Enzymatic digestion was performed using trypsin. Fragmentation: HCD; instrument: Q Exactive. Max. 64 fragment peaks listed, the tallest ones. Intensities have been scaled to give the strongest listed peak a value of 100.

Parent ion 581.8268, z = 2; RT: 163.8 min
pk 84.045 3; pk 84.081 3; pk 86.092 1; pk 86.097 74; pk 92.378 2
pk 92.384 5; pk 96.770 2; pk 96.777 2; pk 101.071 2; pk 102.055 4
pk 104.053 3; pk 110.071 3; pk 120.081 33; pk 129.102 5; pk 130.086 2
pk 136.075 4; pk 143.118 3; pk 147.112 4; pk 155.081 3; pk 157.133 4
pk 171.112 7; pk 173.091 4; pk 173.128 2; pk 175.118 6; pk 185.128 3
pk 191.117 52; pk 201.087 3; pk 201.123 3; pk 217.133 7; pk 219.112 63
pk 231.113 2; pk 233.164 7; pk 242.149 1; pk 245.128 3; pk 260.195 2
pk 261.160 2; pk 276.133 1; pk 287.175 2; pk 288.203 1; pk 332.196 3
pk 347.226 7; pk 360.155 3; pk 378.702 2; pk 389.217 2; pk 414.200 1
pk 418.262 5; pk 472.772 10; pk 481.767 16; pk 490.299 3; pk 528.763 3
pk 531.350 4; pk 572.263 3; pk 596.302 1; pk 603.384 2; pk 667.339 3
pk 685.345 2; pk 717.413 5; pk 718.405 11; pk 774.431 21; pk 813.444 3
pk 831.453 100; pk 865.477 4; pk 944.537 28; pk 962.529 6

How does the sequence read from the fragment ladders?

Precursor m/z 581.8268, charge 2+, neutral mass 1161.639 Da.

y-ion series, C-terminus onward, starting at 19.018 (water plus a proton):
y1 147.112: +128.094 = K
y2 260.195: +113.083 = L/I
y3 347.226: +87.031 = S
y4 418.262: +71.036 = A
y5 531.350: +113.088 = L/I
y ion 717.413: +186.063 = perhaps W, or A + D, or E + G (order unknown)
y ion 774.431: +57.018 = G
y ion 831.453: +57.022 = G
y ion 944.537: +113.084 = L/I
From the final y ion to the whole peptide (MH+): 218.11 = perhaps A + F (order unknown)

b ladder from the N-terminus, baseline proton = 1.007:
b2 219.112: +218.105 = perhaps A + F (order unknown)
b3 332.196: +113.084 = L/I
b4 389.217: +57.021 = G

These steps get as far as [gap 218.105]LGG[gap 186.063]LASLK, leaving the gaps open. Each L may be isoleucine.

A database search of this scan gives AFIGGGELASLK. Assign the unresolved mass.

218.105: AF, 218.106 by calculation
186.063: GE, 186.064 by calculation
The whole peptide comes to 1161.639 Da, against 1161.639 measured.

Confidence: 0.99
Explained peaks: 84.05 = immonium E-18 | 84.08 = immonium K-17 | 86.10 = immonium L/I | 102.06 = immonium E | 120.08 = immonium F | 129.10 = y1-18 | 130.09 = y1-17 | 143.12 = internal-IG-28 | 147.11 = y1 | 157.13 = internal-LA-28 | 171.11 = internal-IG | 173.13 = internal-SL-28 | 185.13 = internal-LA | 191.12 = a2 | 201.12 = internal-SL | 219.11 = b2 | 233.16 = internal-FI-28 | 260.20 = y2 | 261.16 = internal-FI | 332.20 = b3 | 347.23 = y3 | 389.22 = b4 | 418.26 = y4 | 472.77 = y10(2+) | 531.35 = y5 | 717.41 = y7 | 774.43 = y8 | 813.44 = y9-18 | 831.45 = y9 | 944.54 = y10